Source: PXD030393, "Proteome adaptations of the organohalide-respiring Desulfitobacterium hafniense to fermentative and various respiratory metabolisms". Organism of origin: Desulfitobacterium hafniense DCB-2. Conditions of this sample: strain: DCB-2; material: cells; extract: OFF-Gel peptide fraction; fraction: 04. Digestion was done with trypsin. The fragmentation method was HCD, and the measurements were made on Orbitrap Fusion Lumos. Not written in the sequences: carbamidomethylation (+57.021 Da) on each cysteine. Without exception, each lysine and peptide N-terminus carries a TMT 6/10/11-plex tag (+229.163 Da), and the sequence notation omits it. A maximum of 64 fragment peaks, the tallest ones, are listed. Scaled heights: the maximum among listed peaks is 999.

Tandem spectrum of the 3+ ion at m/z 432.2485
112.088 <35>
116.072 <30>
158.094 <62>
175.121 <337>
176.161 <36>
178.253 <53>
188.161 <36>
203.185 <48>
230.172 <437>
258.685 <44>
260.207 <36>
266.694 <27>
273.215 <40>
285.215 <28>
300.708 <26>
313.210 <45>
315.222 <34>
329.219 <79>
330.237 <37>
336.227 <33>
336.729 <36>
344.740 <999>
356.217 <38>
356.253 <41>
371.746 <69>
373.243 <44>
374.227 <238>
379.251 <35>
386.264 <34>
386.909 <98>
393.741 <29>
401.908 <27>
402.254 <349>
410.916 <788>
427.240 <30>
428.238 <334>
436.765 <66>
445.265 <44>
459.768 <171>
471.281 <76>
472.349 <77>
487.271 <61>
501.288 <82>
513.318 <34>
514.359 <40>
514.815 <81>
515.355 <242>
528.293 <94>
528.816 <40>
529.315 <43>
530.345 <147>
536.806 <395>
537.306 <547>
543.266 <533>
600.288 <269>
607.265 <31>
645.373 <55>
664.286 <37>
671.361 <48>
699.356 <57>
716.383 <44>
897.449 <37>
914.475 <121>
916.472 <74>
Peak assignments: 112.088 immonium R-NH3; 158.094 y1-NH3; 175.121 y1; 230.172 cleaved tag; 266.694 y2++; 336.227 y4-NH3++; 344.740 y4++; 393.741 y5-NH3++; 402.254 y5++; 410.916 parent-CH4SO+++; 428.238 b2-CH4SO; 459.768 y6++; 514.359 GVK internal; 515.355 y2-NH3; 543.266 b3-CH4SO; 600.288 b4-CH4SO; 607.265 b3; 664.286 b4; 699.356 b5-CH4SO
Candidate sequences:
#1 M[Oxidation]DDGVKR - 0.99
Formula: C48[13C]8H97N13[15N]2O17S | Theoretical neutral mass: 1293.7117 Da | Precursor mass error: +9.3 ppm | Share of listed intensity explained: 58% | Cleavages seen: 6 of 6 | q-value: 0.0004 | Protein: Transcriptional regulator, Crp/Fnr family (Dhaf_0714, B8FVZ2) | Residues: 1-7 | Observed mass: 1293.724 Da